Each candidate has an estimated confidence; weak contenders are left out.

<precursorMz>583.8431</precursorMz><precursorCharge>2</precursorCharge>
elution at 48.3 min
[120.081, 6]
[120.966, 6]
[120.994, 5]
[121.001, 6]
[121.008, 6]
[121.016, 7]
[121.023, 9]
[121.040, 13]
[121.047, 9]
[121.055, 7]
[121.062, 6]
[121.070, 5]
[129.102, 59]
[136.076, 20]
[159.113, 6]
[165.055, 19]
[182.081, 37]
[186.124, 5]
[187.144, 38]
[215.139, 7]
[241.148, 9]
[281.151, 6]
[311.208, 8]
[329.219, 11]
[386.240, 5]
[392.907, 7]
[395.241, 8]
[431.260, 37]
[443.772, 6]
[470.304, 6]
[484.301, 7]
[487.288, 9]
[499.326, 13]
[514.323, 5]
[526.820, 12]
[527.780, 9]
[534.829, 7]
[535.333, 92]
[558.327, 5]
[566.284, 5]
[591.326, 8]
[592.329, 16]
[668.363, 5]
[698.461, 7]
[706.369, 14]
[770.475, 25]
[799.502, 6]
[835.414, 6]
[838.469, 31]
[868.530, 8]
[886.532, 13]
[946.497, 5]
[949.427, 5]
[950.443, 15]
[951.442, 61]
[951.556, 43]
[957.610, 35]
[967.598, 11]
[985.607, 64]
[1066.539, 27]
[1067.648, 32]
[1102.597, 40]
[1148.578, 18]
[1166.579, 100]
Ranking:
1. SKLGIKATSVY, probability 0.99
Modifications: none
Chemical formula: C53H91N13O16
Theoretical neutral mass: 1165.6707 Da
Precursor error: +0.8 ppm
Intensity explained: 30%
Cleavages seen: 8 of 10
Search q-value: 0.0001
Protein: BTB/POZ domain-containing protein KCTD9 (KCTD9, Q7L273)
Location: 33-43
Protein's organism: Homo sapiens
Observed mass: 1165.672 Da
Order taken from the database: S1-K2, K6-A7
Marked peaks:
[120.081, 6] <unknown>
[120.966, 6] <unknown>
[120.994, 5] <unknown>
[121.001, 6] <unknown>
[121.008, 6] <unknown>
[121.016, 7] <unknown>
[121.023, 9] <unknown>
[121.040, 13] <unknown>
[121.047, 9] <unknown>
[121.055, 7] <unknown>
[121.062, 6] <unknown>
[121.070, 5] <unknown>
[129.102, 59] <unknown>
[136.076, 20] <Y immonium>
[159.113, 6] <unknown>
[165.055, 19] <unknown>
[182.081, 37] <y(1)>
[186.124, 5] <unknown>
[187.144, 38] <unknown>
[215.139, 7] <unknown>
[241.148, 9] <unknown>
[281.151, 6] <y(2)>
[311.208, 8] <b(3)-H2O>
[329.219, 11] <b(3)>
[386.240, 5] <b(4)>
[392.907, 7] <unknown>
[395.241, 8] <unknown>
[431.260, 37] <unknown>
[443.772, 6] <b(9)++>
[470.304, 6] <unknown>
[484.301, 7] <b(10)-H2O++>
[487.288, 9] <unknown>
[499.326, 13] <b(5)>
[514.323, 5] <unknown>
[526.820, 12] <unknown>
[527.780, 9] <unknown>
[534.829, 7] <unknown>
[535.333, 92] <unknown>
[558.327, 5] <unknown>
[566.284, 5] <unknown>
[591.326, 8] <unknown>
[592.329, 16] <unknown>
[668.363, 5] <y(6)>
[698.461, 7] <b(7)>
[706.369, 14] <unknown>
[770.475, 25] <unknown>
[799.502, 6] <b(8)>
[835.414, 6] <unknown>
[838.469, 31] <y(8)>
[868.530, 8] <b(9)-H2O>
[886.532, 13] <b(9)>
[946.497, 5] <unknown>
[949.427, 5] <unknown>
[950.443, 15] <unknown>
[951.442, 61] <unknown>
[951.556, 43] <y(9)>
[957.610, 35] <a(10)>
[967.598, 11] <b(10)-H2O>
[985.607, 64] <b(10)>
[1066.539, 27] <unknown>
[1067.648, 32] <unknown>
[1102.597, 40] <unknown>
[1148.578, 18] <unknown>
[1166.579, 100] <unknown>

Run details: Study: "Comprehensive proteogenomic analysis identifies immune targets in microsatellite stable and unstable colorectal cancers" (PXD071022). Biological source: Homo sapiens. Conditions of this sample: material: primary tumor tissue (colon); clinical group: colorectal adenocarcinoma; extract: HLA class I peptides (W6/32 immunoprecipitation). Sample preparation did not include digestion with a protease. Instrument | Orbitrap Ascend.